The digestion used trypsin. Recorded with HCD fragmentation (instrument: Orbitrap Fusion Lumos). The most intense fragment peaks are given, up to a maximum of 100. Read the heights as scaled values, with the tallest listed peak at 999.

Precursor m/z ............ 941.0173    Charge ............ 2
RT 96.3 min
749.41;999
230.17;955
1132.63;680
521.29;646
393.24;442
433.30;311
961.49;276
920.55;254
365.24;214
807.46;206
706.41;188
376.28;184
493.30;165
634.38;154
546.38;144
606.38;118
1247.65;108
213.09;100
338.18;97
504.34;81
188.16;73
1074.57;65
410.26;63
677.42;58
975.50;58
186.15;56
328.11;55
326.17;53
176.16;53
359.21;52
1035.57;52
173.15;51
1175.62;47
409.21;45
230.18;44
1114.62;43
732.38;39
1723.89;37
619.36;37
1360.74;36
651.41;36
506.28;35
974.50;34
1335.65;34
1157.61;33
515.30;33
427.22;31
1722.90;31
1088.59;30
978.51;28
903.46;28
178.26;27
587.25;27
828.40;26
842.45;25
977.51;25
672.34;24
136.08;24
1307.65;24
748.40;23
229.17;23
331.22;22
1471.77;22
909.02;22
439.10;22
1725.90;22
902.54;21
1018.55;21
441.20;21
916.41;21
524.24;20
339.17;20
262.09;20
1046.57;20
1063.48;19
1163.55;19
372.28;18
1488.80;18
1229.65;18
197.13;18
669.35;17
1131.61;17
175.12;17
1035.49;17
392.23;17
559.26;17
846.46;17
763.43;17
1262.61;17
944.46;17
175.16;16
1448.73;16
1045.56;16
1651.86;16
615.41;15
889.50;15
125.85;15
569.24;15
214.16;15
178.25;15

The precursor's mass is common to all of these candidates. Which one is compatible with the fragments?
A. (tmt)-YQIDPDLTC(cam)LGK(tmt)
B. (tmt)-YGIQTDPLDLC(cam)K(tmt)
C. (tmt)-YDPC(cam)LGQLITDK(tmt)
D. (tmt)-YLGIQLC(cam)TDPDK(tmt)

The peptide is (tmt)-YQIDPDLTC(cam)LGK(tmt) (A).

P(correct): 0.99
Ions assigned: 376.28: y1; 433.30: y2; 546.38: y3; 706.41: y4; 807.46: y5; 920.55: y6; 1035.57: y7; 1132.63: y8; 1247.65: y9; 1360.74: y10; 1488.80: y11; 393.24: b1; 521.29: b2; 634.38: b3; 749.41: b4; 846.46: b5; 961.49: b6; 1074.57: b7; 1175.62: b8; 1335.65: b9; 1448.73: b10; 902.54: y6-H2O; 1018.55: y7-NH3; 1114.62: y8-H2O; 1229.65: y9-H2O; 1471.77: y11-NH3; 732.38: b4-NH3; 944.46: b6-NH3; 1157.61: b8-H2O; 365.24: a1; 493.30: a2; 606.38: a3; 1046.57: a7; 1307.65: a9; 213.09: int(DP); 262.09: int(TC(cam)); 326.17: int(IDP); 328.11: int(DPD); 427.22: int(PDLT); 441.20: int(IDPD); 587.25: int(PDLTC(cam)); 136.08: immonium Y; 230.17: whole tag